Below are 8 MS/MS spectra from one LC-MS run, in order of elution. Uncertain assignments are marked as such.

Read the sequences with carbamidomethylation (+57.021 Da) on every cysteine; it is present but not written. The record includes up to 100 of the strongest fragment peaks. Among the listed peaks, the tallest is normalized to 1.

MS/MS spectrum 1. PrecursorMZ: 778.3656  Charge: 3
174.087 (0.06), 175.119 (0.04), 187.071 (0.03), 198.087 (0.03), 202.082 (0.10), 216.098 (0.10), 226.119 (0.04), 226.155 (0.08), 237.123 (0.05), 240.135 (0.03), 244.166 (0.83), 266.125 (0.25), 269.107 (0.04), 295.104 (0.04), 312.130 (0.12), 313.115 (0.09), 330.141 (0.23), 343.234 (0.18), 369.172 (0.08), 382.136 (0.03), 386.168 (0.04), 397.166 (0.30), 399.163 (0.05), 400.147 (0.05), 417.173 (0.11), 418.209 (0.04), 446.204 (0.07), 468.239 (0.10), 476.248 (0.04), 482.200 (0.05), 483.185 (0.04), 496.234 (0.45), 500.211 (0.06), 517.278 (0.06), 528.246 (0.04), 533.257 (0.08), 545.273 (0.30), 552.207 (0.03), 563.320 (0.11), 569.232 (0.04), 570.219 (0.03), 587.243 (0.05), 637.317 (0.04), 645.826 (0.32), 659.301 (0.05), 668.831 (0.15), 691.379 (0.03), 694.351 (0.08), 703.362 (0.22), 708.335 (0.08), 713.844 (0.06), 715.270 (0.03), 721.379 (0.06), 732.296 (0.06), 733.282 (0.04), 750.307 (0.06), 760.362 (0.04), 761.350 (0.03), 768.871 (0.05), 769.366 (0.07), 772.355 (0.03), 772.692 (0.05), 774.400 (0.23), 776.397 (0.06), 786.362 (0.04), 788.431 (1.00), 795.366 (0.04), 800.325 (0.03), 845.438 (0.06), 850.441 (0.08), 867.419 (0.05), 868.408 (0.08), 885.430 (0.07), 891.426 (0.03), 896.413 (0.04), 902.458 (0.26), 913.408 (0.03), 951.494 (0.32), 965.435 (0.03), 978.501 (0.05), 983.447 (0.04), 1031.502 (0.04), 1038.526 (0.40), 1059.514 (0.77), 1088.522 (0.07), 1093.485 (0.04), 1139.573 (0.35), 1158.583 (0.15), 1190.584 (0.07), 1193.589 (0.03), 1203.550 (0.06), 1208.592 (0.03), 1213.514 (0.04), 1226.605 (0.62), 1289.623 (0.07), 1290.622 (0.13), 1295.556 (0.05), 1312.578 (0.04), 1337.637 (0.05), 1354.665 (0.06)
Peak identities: y(2) (244.166), y(5) (533.257), y(7) (703.362), y(8) (774.400), y(9) (845.438), y(10) (902.458), y(11) (1031.502), y(12) (1088.522), y(13) (1203.550), b(7) (786.362), b(8) (885.430), y(2)-H2O (226.155), y(21)-H2O++ (965.435), b(2)-NH3 (240.135), b(8)-H2O (867.419), b(8)-NH3 (868.408), precursor-H2O+++ (772.355), precursor-NH3+++ (772.692)
Peptide: QKEDVEGVGTSDGEGAAGLSSDPK (90%)
Precursor mass error: +3.6 ppm
From protein: Anaphase-promoting complex subunit CDC26 (Cdc26, G3HI04)
Residues the ladder does not order: Q1-G7, G9-S11, G18-L19, S20-D22, P23-K24
Looks chimeric with: YTPSQQGVAFNSGAK (2+), giving y(5) (476.248), y(7) (694.351), y(9) (850.441), y(10) (978.501), y(12) (1193.589)

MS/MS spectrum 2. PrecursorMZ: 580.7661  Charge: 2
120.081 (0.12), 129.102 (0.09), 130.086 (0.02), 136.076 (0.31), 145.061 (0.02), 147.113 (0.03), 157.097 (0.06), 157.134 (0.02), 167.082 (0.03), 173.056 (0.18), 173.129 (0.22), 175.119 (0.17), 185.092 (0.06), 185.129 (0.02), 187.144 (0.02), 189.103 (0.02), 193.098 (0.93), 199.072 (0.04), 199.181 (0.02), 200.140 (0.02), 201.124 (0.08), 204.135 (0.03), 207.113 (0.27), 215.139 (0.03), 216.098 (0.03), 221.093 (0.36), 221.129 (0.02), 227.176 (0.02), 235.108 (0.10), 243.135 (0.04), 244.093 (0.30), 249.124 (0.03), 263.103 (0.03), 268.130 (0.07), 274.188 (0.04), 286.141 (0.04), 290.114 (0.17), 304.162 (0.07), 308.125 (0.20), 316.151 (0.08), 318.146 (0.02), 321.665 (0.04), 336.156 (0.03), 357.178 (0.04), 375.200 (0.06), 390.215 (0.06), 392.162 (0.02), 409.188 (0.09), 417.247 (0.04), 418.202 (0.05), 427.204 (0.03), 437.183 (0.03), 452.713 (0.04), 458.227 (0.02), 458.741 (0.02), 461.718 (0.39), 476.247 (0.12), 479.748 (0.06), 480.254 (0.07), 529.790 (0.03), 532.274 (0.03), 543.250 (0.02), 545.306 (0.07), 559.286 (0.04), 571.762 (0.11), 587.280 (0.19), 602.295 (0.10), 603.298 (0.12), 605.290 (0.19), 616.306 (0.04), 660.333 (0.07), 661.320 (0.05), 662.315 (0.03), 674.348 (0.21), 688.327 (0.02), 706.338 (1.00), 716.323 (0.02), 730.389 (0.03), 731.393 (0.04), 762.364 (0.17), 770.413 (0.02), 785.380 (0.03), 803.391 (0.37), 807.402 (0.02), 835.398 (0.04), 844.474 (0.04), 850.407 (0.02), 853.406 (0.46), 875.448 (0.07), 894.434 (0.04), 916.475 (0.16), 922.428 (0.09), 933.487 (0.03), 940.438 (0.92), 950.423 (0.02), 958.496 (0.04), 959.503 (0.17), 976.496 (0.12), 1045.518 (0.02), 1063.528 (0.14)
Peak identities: y(1) (175.119), y(3) (418.202), y(7) (940.438), b(2) (221.093), y(7)-H2O (922.428), y(7)-H2O++ (461.718), y(8)-H2O++ (543.250), a(2) (193.098), precursor-H2O++ (571.762), imm(F) (120.081), imm(Y) (136.076)
Peptide: GYFTHHDQR (45%) / anything else (55%)
Looks chimeric with: DGALEEQIER (2+), giving b(2) (173.056), b(3) (244.093), y(2) (304.162), b(4) (357.178), y(3) (417.247), y(4) (545.306), y(5) (674.348), y(6) (803.391), y(7) (916.475)

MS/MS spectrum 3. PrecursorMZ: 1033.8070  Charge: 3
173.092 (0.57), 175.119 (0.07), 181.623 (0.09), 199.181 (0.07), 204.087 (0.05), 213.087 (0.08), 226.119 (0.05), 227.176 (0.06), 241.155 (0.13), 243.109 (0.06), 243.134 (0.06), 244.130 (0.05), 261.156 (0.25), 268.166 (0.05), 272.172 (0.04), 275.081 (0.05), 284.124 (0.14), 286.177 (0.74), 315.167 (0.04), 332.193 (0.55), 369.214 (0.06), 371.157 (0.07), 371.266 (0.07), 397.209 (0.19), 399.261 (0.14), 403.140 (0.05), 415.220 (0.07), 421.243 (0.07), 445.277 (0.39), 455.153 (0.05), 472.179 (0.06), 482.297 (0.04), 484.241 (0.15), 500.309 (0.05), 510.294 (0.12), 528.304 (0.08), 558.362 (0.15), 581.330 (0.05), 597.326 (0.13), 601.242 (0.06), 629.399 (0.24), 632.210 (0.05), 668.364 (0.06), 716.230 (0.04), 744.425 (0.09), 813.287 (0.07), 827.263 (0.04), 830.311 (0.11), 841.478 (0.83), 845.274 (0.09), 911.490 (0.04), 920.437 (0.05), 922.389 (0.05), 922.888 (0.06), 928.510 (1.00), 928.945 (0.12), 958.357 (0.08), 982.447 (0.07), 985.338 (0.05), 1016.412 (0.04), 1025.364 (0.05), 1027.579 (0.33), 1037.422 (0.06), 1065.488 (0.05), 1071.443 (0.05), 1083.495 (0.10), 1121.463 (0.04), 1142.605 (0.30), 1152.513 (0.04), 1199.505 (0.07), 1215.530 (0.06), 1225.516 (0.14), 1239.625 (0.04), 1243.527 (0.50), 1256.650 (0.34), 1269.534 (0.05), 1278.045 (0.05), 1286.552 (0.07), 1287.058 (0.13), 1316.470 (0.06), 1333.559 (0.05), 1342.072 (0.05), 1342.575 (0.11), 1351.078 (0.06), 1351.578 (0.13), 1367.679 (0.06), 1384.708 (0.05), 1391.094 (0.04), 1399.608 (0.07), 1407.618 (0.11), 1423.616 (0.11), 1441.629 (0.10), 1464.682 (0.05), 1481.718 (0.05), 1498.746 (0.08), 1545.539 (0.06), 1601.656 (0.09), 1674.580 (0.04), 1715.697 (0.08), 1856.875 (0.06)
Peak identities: y(2) (261.156), y(3) (332.193), y(4) (445.277), y(5) (558.362), y(6) (629.399), y(7) (744.425), y(8) (841.478), y(8)++ (421.243), y(9) (928.510), y(10) (1027.579), y(11) (1142.605), y(12) (1256.650), y(13) (1384.708), y(14) (1498.746), y(17) (1856.875), y(17)++ (928.945), y(23)++ (1286.552), y(24)++ (1351.078), y(25)++ (1407.618), b(2) (173.092), b(3) (286.177), b(4) (399.261), b(5) (528.304), b(9) (982.447), b(10) (1083.495), b(11) (1243.527), b(13) (1441.629), b(14) (1601.656), b(15) (1715.697), b(16)++ (922.389), y(2)-NH3 (244.130), y(3)-NH3 (315.167), y(9)-NH3 (911.490), y(12)-NH3 (1239.625), y(13)-NH3 (1367.679), y(14)-NH3 (1481.718), y(17)-NH3++ (920.437), y(23)-NH3++ (1278.045), y(24)-H2O++ (1342.072), y(24)-NH3++ (1342.575), b(3)-H2O (268.166), b(5)-H2O (510.294), b(6)-H2O (597.326), b(10)-H2O (1065.488), b(11)-H2O (1225.516), b(13)-H2O (1423.616), b(20)-NH3++ (1121.463), a(4) (371.266), a(5) (500.309), a(11) (1215.530), int(LL-CO) (199.181), int(PD) (213.087), int(LL) (227.176), int(NQ) (243.109), int(LE) (243.134), int(CN) (275.081), int(PDA) (284.124), int(SPDA) (371.157), int(PDAL) (397.209), int(CNQ) (403.140), int(SDDH) (455.153), int(NQND) (472.179), int(PDALIA) (581.330), int(PTCNQ) (601.242), b(16)++ iso1 (922.888), y(23)++ iso1 (1287.058), y(24)++ iso1 (1351.578)
Peptide: TALLESDDHTCPTCNQNDVSPDALIANK (99%)
Precursor mass error: +2.3 ppm
From protein: E3 ubiquitin-protein ligase RBBP6 (Rbbp6, A0A9J7FVJ3)
Residues the ladder does not order: T1-A2, S6-H9, P12-T13, N27-K28

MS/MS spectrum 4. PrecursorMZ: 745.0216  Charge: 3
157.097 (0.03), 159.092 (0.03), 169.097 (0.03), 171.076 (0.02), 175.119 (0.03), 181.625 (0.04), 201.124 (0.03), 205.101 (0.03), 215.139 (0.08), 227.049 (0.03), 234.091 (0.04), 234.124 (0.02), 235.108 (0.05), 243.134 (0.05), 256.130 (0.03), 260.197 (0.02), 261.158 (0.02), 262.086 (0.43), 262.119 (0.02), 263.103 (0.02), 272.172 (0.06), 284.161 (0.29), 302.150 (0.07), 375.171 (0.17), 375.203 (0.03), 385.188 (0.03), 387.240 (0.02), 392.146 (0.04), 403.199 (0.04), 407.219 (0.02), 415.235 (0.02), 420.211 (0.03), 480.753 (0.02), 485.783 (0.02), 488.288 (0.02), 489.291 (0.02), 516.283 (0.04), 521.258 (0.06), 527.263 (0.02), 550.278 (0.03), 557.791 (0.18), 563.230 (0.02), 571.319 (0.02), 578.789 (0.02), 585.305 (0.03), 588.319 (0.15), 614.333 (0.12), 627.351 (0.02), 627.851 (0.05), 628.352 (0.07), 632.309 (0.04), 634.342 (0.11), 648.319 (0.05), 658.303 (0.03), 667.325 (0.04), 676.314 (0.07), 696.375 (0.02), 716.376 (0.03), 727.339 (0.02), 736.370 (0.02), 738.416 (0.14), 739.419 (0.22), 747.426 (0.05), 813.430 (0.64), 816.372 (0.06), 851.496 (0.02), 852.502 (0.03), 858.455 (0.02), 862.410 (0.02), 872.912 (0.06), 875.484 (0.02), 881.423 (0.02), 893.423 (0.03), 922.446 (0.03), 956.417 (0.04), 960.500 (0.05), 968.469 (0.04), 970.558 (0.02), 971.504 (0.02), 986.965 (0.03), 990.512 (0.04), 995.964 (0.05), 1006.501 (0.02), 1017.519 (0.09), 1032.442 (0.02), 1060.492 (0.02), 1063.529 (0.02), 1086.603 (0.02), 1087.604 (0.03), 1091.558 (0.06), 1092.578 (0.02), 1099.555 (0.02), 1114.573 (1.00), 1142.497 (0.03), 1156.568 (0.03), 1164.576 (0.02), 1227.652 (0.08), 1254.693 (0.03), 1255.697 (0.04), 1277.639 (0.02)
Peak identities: y(4) (420.211), y(5) (521.258), y(6) (634.342), y(7) (747.426), y(8) (875.484), y(9) (990.512), y(10) (1091.558), y(11) (1277.639), y(17)++ (995.964), y(18)++ (1060.492), b(2) (243.134), b(8) (956.417), b(9) (1142.497), y(8)-NH3 (858.455), y(17)-H2O++ (986.965), a(2) (215.139), imm(W) (159.092)
Peptide: LESDTHCLWTDQILTGSEK (90%)
Precursor mass error: +2.7 ppm
From protein: Metalloproteinase inhibitor 1 (Timp1, G3IBH0)
Residues the ladder does not order: S3-L8, G16-K19
Looks chimeric with: TCLPGFPGAPCAIK (2+), giving y(2) (260.197), b(2) (262.086), b(3) (375.171), y(5) (588.319), b(6) (676.314), y(7) (716.376), y(8) (813.430), y(9) (960.500), y(10) (1017.519), y(11) (1114.573), y(12) (1227.652)

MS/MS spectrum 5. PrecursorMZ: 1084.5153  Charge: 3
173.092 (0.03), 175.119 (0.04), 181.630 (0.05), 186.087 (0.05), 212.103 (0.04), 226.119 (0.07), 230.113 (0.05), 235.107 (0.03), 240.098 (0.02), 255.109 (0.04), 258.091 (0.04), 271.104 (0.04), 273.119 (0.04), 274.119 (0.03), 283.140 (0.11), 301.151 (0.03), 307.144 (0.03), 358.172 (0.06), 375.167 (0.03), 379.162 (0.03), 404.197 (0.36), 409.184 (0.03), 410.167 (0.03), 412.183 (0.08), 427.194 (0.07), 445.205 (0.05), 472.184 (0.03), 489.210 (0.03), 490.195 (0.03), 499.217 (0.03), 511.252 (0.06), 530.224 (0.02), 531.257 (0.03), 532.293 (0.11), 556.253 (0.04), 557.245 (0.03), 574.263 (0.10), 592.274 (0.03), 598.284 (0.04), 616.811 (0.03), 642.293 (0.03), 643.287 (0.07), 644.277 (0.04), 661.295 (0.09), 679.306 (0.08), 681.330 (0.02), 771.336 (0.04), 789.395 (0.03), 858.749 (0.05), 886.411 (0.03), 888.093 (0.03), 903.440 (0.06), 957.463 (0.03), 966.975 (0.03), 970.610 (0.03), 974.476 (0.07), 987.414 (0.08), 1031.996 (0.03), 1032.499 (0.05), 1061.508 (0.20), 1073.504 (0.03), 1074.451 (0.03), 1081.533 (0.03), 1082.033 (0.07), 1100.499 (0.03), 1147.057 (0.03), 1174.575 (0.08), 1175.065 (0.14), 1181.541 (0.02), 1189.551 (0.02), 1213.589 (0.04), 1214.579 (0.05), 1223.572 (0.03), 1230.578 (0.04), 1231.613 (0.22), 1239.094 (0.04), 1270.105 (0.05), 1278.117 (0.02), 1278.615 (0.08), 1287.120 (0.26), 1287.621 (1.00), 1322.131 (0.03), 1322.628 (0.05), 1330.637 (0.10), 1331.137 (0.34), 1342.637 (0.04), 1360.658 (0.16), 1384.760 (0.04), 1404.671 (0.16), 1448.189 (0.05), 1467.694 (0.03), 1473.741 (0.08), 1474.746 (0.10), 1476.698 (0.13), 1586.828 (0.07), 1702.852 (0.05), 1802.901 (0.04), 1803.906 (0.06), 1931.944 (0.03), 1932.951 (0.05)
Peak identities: y(2) (307.144), y(3) (404.197), y(4) (532.293), y(6) (789.395), y(7) (903.440), y(8) (974.476), y(9) (1061.508), y(9)++ (531.257), y(11) (1231.613), y(12) (1360.658), y(13) (1473.741), y(14) (1586.828), y(16) (1802.901), y(17) (1931.944), y(18)++ (1031.996), y(19)++ (1081.533), y(23)++ (1287.120), y(24)++ (1330.637), b(2) (173.092), b(3) (301.151), b(4) (358.172), b(5) (445.205), b(6) (592.274), b(7) (679.306), b(12) (1189.551), y(11)-NH3 (1214.579), y(12)-H2O (1342.637), y(23)-H2O++ (1278.117), y(23)-NH3++ (1278.615), y(24)-NH3++ (1322.131), y(27)-NH3++ (1467.694), b(3)-H2O (283.140), b(5)-H2O (427.194), b(6)-H2O (574.263), b(7)-H2O (661.295), b(9)-H2O (886.411), int(QG) (186.087), int(TQ-H2O) (212.103), int(PQ) (226.119), int(TQ) (230.113), int(SF) (235.107), int(QGS-H2O) (255.109), int(PC) (258.091), int(QGS) (273.119), int(GSFS) (379.162), int(PQGE) (412.183), int(PQGEV) (511.252), int(PQGEVM) (642.293), y(18)++ iso1 (1032.499), y(19)++ iso1 (1082.033), y(24)-NH3++ iso1 (1322.628), y(13) iso1 (1474.746), y(16) iso1 (1803.906), y(17) iso1 (1932.951)
Peptide: ATQGSFSPQGEVMETDLLEGLSANQEKPCK (99%)
Precursor mass error: +3.6 ppm
Residues the ladder does not order: A1-T2, P8-E11, T15-D16, G20-L21, Q25-E26, C29-K30

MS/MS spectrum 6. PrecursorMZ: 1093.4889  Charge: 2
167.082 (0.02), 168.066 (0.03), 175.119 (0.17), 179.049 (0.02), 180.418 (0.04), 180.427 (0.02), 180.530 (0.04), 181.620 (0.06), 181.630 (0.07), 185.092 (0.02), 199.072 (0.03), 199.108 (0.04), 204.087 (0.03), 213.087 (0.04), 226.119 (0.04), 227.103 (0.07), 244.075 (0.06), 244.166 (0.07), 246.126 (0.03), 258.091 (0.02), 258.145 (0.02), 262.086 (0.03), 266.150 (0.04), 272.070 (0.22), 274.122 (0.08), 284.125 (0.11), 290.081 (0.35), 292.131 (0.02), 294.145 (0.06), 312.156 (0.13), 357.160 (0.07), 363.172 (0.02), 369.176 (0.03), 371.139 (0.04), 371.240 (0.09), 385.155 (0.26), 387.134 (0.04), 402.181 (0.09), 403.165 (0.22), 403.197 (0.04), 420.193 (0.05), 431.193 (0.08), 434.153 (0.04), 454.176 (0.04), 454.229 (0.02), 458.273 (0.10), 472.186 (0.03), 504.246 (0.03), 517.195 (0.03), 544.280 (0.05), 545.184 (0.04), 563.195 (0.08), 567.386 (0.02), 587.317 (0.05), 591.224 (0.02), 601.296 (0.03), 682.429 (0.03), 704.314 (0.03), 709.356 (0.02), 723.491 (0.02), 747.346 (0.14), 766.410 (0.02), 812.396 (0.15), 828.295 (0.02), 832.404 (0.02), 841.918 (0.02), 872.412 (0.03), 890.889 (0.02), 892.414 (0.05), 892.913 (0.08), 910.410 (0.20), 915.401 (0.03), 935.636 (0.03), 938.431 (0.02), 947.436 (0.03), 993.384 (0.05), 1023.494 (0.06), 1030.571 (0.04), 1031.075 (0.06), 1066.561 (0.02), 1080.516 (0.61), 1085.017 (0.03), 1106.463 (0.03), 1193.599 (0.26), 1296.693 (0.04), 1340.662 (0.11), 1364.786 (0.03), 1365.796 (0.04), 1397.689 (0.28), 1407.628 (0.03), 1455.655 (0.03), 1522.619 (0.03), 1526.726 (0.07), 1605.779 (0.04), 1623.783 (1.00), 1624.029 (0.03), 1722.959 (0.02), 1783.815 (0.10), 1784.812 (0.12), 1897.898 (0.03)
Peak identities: y(1) (175.119), y(3) (371.240), y(4) (458.273), y(5) (587.317), y(6) (747.346), y(7) (910.410), y(8) (1023.494), y(9) (1080.516), y(10) (1193.599), y(11) (1340.662), y(12) (1397.689), y(13) (1526.726), y(14) (1623.783), y(14)++ (812.396), y(15) (1783.815), y(15)++ (892.414), b(2) (290.081), b(3) (403.165), b(4) (563.195), b(8) (993.384), b(9) (1106.463), y(14)-H2O (1605.779), b(2)-H2O (272.070), b(3)-H2O (385.155), b(4)-H2O (545.184), b(7)-H2O (828.295), a(2) (262.086), int(SP-H2O) (167.082), int(SP) (185.092), int(PE-CO) (199.108), int(PE) (227.103), int(CL-CO) (246.126), int(CP) (258.091), int(CL) (274.122), int(PEG) (284.125), int(CPE) (387.134), int(PEGF) (431.193), int(CLC) (434.153), int(PEGFI) (544.280), int(PEGFIG) (601.296), y(15)++ iso1 (892.913), y(15) iso1 (1784.812)
Peptide: ECLCPEGFIGLYCESPVR (99%)
Precursor mass error: -0.5 ppm
From protein: Vasorin (Vasn, G3HS71)
Residues the ladder does not order: E1-C2, P16-V17

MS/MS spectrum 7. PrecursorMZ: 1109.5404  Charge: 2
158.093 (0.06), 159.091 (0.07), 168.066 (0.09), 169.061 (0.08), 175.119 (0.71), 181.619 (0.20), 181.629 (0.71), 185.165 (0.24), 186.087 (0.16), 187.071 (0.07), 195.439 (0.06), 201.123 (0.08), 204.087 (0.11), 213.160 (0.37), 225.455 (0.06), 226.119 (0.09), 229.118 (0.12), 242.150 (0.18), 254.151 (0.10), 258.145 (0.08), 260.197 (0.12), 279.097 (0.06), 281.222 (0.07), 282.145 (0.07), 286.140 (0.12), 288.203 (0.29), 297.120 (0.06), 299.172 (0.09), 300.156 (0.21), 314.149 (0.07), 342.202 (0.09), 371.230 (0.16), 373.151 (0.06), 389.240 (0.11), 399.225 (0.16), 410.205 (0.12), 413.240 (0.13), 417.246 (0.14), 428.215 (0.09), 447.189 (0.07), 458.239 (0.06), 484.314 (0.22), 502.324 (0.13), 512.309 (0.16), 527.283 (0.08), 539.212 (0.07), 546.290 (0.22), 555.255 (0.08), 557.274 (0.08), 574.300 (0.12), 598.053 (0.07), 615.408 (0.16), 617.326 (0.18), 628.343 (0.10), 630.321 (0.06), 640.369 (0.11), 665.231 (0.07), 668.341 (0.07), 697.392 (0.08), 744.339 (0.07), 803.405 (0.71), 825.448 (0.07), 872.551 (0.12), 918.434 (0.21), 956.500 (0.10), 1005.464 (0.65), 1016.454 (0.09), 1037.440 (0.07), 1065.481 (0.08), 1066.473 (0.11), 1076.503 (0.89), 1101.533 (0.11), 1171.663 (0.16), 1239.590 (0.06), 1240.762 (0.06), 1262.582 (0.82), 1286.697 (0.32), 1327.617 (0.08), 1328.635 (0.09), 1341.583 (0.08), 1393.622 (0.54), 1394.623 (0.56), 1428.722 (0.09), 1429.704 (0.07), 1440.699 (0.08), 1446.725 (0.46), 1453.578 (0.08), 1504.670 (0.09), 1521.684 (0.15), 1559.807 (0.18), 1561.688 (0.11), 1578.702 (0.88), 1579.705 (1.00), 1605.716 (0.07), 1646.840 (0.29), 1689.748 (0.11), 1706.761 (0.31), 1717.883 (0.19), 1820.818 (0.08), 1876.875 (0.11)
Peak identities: y(1) (175.119), y(2) (288.203), y(3) (417.246), y(4) (546.290), y(5) (617.326), y(6) (803.405), y(7) (918.434), y(8) (1005.464), y(9) (1076.503), y(10) (1262.582), y(11) (1393.622), y(12) (1521.684), y(13) (1578.702), y(14) (1706.761), y(16) (1876.875), b(2) (213.160), b(3) (342.202), b(4) (399.225), b(5) (512.309), b(6) (640.369), b(7) (697.392), b(8) (825.448), y(1)-NH3 (158.093), y(13)-NH3 (1561.688), y(14)-NH3 (1689.748), a(2) (185.165), a(4) (371.230), a(5) (484.314), int(EG-H2O) (169.061), int(QG) (186.087), int(EG) (187.071), int(VE-CO) (201.123), int(VE) (229.118), int(LQ) (242.150), int(EGL-H2O) (282.145), int(VEG) (286.140), int(GLQ) (299.172), int(EGL) (300.156), int(QGQ) (314.149), int(DWA) (373.151), int(EGLQ) (428.215), imm(W) (159.091), y(11) iso1 (1394.623), y(13) iso1 (1579.705)
Peptide: LVEGLQGQMWASDWAEELR (99%)
Precursor mass error: +6.2 ppm
From protein: 2-hydroxyacyl-CoA lyase 2 (Ilvbl, A0A061I2U9)
Residues the ladder does not order: L1-V2

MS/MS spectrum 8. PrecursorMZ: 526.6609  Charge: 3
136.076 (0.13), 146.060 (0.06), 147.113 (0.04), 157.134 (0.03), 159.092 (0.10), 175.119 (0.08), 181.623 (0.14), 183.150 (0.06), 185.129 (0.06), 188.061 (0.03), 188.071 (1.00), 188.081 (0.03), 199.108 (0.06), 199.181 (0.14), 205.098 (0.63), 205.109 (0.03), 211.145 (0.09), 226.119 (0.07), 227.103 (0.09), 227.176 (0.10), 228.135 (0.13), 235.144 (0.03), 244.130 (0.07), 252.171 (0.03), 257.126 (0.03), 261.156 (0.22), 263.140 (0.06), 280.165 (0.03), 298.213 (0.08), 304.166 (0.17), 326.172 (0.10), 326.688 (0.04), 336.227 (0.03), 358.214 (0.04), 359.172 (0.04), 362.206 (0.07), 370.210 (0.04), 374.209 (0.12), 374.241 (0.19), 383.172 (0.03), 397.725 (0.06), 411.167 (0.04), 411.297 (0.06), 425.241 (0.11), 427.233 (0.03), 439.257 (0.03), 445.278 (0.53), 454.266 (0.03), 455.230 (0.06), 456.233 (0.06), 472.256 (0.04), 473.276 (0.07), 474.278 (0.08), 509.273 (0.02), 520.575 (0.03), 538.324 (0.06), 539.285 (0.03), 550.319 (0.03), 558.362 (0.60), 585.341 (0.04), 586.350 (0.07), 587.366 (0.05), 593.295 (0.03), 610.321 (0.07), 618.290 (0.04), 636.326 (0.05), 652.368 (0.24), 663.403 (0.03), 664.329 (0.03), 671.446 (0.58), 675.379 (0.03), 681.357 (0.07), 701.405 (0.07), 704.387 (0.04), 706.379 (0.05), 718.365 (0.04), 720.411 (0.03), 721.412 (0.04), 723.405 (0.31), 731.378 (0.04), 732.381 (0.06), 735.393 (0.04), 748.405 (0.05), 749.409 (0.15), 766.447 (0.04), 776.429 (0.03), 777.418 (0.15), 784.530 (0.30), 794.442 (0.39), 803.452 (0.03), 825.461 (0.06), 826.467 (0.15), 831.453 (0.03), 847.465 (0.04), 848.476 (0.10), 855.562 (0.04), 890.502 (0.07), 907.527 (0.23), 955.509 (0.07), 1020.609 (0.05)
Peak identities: y(1) (147.113), y(2) (261.156), y(3) (374.241), y(4) (445.278), y(5) (558.362), y(6) (671.446), y(6)++ (336.227), y(7) (784.530), y(8) (855.562), b(2) (211.145), b(3) (326.172), b(4) (439.257), b(5) (538.324), b(6) (652.368), b(7) (723.405), b(8) (794.442), b(9) (907.527), b(10) (1020.609), y(2)-NH3 (244.130), b(7)-NH3 (706.379), b(8)-H2O (776.429), b(8)-NH3 (777.418), b(9)-NH3 (890.502), a(2) (183.150), a(8) (766.447), int(AI-CO) (157.134), int(AI) (185.129), int(IL-CO) (199.181), int(IL) (227.176), int(LN) (228.135), int(NAA) (257.126), int(AIL) (298.213), int(NAAI) (370.210), int(AILL) (411.297), int(PDLV) (425.241), int(PDLVN) (539.285), int(PDLVNA) (610.321)
Peptide: LPDLVNAAILLALNK (98%)
Precursor mass error: +3.6 ppm
Residues the ladder does not order: L1-P2

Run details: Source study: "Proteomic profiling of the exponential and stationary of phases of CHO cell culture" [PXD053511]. The biological material was derived from Cricetulus griseus. Digestion enzyme: trypsin. Spectra were acquired by HCD fragmentation; the instrument was Orbitrap Eclipse.